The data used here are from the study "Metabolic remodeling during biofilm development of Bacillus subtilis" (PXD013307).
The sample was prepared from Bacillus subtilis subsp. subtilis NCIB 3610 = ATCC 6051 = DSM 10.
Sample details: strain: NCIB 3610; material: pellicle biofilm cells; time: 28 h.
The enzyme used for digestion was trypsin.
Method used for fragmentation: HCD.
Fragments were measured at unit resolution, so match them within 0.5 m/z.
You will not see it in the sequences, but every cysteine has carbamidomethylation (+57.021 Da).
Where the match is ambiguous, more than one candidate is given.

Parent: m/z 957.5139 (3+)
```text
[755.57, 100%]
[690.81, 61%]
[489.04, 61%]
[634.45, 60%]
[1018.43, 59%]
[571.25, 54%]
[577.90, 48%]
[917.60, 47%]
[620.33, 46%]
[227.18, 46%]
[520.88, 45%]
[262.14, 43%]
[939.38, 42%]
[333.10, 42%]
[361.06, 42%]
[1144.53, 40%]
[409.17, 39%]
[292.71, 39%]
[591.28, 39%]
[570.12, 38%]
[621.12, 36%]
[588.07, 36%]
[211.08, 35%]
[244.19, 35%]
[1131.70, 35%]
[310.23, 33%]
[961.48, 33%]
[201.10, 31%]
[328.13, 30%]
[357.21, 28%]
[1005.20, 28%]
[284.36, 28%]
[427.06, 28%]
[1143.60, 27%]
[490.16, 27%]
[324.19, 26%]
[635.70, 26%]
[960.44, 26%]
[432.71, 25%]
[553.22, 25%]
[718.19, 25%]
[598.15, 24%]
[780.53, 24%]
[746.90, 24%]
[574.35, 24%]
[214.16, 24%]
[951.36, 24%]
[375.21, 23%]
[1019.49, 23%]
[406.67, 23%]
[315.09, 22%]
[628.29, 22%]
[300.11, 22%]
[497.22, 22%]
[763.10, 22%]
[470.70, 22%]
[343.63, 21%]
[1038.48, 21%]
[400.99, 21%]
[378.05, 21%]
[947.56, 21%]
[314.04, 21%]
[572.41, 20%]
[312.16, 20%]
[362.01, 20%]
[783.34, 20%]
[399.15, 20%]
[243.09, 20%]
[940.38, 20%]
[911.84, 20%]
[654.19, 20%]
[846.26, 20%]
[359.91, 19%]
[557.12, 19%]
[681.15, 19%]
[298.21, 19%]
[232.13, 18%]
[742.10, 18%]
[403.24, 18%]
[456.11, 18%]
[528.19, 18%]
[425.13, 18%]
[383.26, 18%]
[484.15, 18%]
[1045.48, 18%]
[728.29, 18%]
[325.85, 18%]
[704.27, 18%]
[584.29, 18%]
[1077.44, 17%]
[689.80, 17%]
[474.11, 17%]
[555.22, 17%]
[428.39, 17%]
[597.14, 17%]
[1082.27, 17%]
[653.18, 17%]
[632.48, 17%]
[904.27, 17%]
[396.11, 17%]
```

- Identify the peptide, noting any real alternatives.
  RRVGDEVVENLIEPLLSGIYAGDIDK - very high, 99%

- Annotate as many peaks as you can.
  755.57: b(13)²⁺
690.81: b(12)²⁺
634.45: b(11)²⁺
577.90: b(10)²⁺
520.88: b(9)²⁺
262.14: y(2)
1144.53: y(21)²⁺
292.71: b(5)²⁺
357.21: b(6)²⁺ or y(3)-H2O
960.44: b(17)²⁺
951.36: y(9)
375.21: y(3)
406.67: b(7)²⁺
1038.48: y(10)
584.29: b(5)

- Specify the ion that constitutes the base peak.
  Peak m/z 755.57 -> b(13)²⁺: the first 13 residues (RRVGDEVVENLIE), charge 2+.

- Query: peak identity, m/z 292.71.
  The ion at m/z 292.71 is b(5)²⁺, corresponding to the first 5 residues (RRVGD), charge 2+.